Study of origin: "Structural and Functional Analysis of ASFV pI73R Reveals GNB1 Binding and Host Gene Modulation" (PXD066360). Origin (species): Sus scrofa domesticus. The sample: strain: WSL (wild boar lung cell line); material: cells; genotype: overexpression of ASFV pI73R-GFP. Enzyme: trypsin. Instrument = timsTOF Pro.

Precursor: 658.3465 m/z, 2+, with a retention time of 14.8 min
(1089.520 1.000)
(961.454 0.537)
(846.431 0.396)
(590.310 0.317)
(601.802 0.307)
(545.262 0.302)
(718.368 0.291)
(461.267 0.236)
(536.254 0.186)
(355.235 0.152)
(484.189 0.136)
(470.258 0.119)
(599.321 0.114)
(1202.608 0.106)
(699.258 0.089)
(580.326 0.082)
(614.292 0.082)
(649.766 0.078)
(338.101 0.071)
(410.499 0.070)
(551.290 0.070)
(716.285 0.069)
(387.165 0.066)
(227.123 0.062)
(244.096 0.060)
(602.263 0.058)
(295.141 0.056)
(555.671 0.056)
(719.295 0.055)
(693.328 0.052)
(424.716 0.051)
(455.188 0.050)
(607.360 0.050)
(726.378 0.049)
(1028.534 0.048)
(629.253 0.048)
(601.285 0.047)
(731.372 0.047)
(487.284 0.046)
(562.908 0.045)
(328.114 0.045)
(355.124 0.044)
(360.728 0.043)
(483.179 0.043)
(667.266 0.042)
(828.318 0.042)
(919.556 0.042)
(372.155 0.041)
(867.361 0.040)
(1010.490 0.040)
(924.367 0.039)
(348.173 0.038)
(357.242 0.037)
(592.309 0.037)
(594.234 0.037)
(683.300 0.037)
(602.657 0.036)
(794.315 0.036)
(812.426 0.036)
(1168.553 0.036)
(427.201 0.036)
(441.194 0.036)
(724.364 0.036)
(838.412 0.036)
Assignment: IIQDQQESLNK
Confidence: confident
Could also be: -
Modifications: none
Molecular formula: C55H94N16O21
Calculated mass: 1314.6779 Da
Precursor error: +0.4 ppm
Share of listed intensity explained: 60%
Backbone bonds with an ion: 7 of 10
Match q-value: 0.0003
Observed mass: 1314.678 Da
Peak annotations: b(3) 355.235; y(4) 461.267; b(4) 470.258; y(9)-H2O^2 536.254; y(9)^2 545.262; y(5) 590.310; y(10)^2 601.802; y(6) 718.368; b(6) 726.378; y(7) 846.431; y(8) 961.454; y(9) 1089.520; y(10) 1202.608